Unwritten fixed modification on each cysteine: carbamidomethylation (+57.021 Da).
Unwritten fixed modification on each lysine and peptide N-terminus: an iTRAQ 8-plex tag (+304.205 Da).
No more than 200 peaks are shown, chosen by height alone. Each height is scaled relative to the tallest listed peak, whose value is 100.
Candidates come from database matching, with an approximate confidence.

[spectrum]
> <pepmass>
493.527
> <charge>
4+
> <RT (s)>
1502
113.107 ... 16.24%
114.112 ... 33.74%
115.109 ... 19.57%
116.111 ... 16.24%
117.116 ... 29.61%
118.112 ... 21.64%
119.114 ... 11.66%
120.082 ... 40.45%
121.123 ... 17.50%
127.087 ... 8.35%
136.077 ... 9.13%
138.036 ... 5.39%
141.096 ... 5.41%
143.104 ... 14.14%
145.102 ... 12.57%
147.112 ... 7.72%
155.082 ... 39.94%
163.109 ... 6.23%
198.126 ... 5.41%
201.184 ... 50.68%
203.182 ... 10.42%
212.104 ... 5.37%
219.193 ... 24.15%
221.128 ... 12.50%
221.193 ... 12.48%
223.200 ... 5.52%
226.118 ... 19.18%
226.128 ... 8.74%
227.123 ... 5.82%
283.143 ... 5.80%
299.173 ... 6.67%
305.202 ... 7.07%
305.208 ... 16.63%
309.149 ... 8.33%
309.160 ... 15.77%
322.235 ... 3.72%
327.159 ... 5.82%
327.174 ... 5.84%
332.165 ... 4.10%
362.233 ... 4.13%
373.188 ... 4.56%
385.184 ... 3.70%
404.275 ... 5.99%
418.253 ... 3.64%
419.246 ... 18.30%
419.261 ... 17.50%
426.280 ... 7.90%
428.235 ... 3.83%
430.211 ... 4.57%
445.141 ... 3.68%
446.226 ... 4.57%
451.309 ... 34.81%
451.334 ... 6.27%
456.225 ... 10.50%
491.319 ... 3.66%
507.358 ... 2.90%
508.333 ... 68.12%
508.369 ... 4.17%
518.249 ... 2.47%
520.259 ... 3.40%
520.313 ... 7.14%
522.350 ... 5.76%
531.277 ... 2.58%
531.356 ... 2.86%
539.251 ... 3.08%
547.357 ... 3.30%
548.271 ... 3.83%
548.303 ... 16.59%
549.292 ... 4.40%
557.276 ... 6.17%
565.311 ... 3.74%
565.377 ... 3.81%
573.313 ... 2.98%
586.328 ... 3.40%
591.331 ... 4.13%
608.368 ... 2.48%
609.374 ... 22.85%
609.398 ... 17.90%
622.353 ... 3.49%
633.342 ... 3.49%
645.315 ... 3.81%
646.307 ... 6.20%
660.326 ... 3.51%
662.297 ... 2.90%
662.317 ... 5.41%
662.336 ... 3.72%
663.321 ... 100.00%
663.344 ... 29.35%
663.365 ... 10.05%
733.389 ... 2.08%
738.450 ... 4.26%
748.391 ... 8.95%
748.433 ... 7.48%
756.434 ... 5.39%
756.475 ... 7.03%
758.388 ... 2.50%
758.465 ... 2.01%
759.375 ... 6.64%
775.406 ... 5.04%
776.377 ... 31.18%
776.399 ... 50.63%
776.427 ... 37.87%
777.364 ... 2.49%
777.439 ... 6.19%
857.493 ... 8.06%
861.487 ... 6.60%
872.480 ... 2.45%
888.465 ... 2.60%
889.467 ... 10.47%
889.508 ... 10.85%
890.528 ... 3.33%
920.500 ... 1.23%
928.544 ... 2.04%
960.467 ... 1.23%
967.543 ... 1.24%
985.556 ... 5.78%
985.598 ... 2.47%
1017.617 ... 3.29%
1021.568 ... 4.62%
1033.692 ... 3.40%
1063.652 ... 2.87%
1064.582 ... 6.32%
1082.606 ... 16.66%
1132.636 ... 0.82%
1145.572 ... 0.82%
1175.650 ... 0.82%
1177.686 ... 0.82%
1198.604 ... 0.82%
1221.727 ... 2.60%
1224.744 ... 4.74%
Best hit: NEDLIPGATFTGK
Est. probability: 0.99
Monoisotopic mass: 1970.0934 Da | Matched intensity: 47% | Backbone bonds with an ion: 12 of 12 | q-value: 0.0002 | Observed mass: 1970.079 Da
Fragment annotation:
- tag reporter, 113.107
- tag reporter, 114.112
- tag reporter, 115.109
- tag reporter, 116.111
- tag reporter, 117.116
- tag reporter, 118.112
- tag reporter, 119.114
- tag reporter, 121.123
- internal-PGA, 226.118
- internal-PGA M+1, 227.123
- y3²⁺, 305.202
- cleaved tag, 305.208
- internal-PGAT, 327.159
- b1, 419.261
- y1, 451.309
- y2-NH3, 491.319
- y2, 508.333
- a2, 520.313
- b2-NH3, 531.277
- b2, 548.303
- y3, 609.398
- b3-H2O, 645.315
- b3-NH3, 646.307
- b3, 663.321
- y4-H2O, 738.450
- y4, 756.475
- b4-H2O, 758.388
- b4-NH3, 759.375
- b4, 776.399
- y5, 857.493
- a5, 861.487
- b5-NH3, 872.480
- b5, 889.508
- y6, 928.544
- y7-H2O, 967.543
- y7, 985.556
- y8-H2O, 1064.582
- y8, 1082.606
- y9-H2O, 1177.686
- b9-NH3, 1198.604

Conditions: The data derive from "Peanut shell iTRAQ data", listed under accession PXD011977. The sample derives from Arachis hypogaea. Digest: trypsin. Instrument for these spectra: TripleTOF 5600.